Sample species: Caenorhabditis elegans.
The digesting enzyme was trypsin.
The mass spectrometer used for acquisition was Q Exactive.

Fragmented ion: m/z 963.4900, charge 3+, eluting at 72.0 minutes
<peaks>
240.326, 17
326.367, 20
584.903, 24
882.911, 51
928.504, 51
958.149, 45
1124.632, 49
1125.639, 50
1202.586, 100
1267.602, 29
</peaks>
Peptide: GKGIEGIENEDNWHGKPVPEGTVNAIK (prob. 0.60)
Ion assignments:
| m/z | ion |
|---|---|
| 928.504 | y9 |
| 1124.632 | y11 |
| 1202.586 | y22++ |
| 882.911 | b16++ |
| 1125.639 | y11 M+1 |